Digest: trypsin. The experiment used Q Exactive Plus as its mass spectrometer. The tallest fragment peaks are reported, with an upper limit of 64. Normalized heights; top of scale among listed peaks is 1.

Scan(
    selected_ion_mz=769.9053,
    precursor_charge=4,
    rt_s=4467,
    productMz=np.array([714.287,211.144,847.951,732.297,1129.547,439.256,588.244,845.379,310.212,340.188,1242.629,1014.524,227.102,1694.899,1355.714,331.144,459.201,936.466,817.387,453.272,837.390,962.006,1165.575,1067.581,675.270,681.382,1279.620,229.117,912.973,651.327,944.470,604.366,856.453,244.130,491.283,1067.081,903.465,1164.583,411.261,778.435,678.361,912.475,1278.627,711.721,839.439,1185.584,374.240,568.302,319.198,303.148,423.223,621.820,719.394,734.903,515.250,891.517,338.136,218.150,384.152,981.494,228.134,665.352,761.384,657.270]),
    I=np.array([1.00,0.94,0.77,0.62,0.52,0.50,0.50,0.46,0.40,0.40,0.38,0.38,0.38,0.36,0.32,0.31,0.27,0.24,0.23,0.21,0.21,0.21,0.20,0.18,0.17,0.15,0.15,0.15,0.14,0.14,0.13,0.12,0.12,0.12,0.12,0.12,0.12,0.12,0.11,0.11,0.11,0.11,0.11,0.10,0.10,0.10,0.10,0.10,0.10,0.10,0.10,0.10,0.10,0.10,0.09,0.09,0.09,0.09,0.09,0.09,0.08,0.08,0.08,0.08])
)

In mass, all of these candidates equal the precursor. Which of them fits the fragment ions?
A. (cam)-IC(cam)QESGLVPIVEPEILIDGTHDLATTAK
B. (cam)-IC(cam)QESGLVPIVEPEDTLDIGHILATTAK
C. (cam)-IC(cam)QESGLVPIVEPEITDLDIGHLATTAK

Candidate A.

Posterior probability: 90%
Interpreted peaks:
714.287 b_6-H2O
211.144 PI internal
847.951 y_16^2+
732.297 b_6
1129.547 y_11
439.256 PIVE internal
588.244 b_4
845.379 b_7
310.212 LVP internal
340.188 PEI internal
1242.629 y_12
1014.524 y_10
227.102 EP internal
1694.899 y_16
1355.714 y_13
331.144 b_2
459.201 b_3
817.387 a_7
453.272 PEIL internal
962.006 y_18^2+
1067.581 y_20^2+ iso1
675.270 b_5
681.382 PEILID internal
229.117 VE internal
912.973 y_17^2+ iso1
604.366 y_6
856.453 y_8
491.283 y_5
1067.081 y_20^2+
903.465 y_17-H2O^2+
678.361 y_13^2+
912.475 y_17^2+
711.721 y_20^3+
319.198 y_3
303.148 a_2
621.820 y_12^2+
719.394 y_7
734.903 y_14^2+
218.150 y_2
665.352 PIVEPE internal
657.270 b_5-H2O